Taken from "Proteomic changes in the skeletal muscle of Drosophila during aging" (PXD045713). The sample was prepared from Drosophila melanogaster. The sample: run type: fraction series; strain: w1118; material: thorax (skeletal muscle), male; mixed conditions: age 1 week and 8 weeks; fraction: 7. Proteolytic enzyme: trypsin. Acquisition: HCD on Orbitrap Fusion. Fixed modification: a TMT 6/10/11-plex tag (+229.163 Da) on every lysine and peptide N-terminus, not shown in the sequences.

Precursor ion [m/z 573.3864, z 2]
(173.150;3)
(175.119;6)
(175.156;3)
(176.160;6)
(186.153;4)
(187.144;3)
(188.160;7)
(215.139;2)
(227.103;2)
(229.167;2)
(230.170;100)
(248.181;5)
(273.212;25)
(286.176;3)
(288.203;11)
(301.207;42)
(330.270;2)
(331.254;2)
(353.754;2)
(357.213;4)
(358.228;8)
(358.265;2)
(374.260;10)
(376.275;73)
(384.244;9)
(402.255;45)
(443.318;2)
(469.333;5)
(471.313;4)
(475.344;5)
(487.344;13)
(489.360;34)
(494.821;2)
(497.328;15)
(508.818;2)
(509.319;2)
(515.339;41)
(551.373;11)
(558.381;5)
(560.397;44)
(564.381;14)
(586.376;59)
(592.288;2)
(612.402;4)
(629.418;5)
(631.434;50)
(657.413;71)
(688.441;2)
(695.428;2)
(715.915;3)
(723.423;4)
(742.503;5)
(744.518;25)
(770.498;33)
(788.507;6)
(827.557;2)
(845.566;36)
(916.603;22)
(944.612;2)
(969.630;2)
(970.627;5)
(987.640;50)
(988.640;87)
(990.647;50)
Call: ATLAAIK
P(correct): 99%
Not ruled out: none
Modified residues: only the fixed ones
Elemental formula: C47[13C]8H98N10[15N]2O13
Theoretical neutral mass: 1144.7585 Da
Precursor error: -0.3 ppm
Bond coverage: 6 of 6
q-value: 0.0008
Neutral mass: 1144.758 Da
Order taken from the database: none
Peak labels: 230.170 (cleaved tag) | 376.275 (y1) | 657.413 (b5) | 586.376 (b4) | 631.434 (y4) | 402.255 (b2) | 560.397 (y3) | 301.207 (b1) | 515.339 (b3) | 845.566 (y6) | 489.360 (y2) | 770.498 (b6) | 273.212 (a1) | 744.518 (y5) | 497.328 (b3-H2O) | 564.381 (precursor-H2O^2) | 487.344 (a3) | 374.260 (a2) | 384.244 (b2-H2O) | 558.381 (a4) | 629.418 (a5) | 742.503 (a6) | 357.213 (internal TLAA) | 286.176 (internal TLA) | 187.144 (internal TL-CO) | 215.139 (internal TL) | 358.265 (y1-H2O) | 827.557 (y6-H2O)